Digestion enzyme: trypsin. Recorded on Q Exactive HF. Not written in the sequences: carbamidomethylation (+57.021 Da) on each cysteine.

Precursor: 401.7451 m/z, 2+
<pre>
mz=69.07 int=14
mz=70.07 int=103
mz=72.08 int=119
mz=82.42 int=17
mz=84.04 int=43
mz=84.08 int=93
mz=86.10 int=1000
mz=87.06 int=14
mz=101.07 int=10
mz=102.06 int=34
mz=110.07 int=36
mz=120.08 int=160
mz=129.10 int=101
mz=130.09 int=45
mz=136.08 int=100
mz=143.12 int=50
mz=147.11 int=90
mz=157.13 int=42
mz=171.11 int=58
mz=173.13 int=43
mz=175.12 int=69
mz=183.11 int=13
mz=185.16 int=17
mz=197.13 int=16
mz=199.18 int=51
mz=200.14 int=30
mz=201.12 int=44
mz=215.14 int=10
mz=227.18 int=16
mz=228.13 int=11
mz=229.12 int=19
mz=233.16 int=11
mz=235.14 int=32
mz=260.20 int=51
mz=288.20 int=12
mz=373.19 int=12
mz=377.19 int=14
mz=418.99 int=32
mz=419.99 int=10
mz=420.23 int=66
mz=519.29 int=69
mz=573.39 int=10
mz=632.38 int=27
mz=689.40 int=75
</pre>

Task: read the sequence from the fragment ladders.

With a charge of 2+, the precursor at m/z 401.7451 amounts to 801.476 Da as a neutral molecule.

y-ion series, C-terminus onward, starting at 19.018 (water plus a proton):
y1 147.11: +128.09 = K
y2 260.20: +113.09 = L/I
y3 420.23: +160.03 = C(+57.02)
y4 519.29: +99.06 = V
y5 632.38: +113.09 = L/I
y6 689.40: +57.02 = G
The gap from the last y ion to the whole peptide (MH+) is 113.08, which corresponds to L/I

The matched sequence, LGLVCLK, has a theoretical mass of 801.478 Da. Caveat: nothing in these steps tells L from I.

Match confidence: very high
Peak annotations:
| m/z | ion |
|---|---|
| 86.10 | immonium L/I |
| 72.08 | immonium V |
| 129.10 | y1-H2O |
| 84.08 | immonium K-NH3 |
| 147.11 | y1 |
| 689.40 | y6 |
| 519.29 | y4 |
| 420.23 | y3 |
| 171.11 | b2 |
| 260.20 | y2 |
| 143.12 | a2 |
| 130.09 | y1-NH3 |
| 632.38 | y5 |
| 373.19 | int. LVC |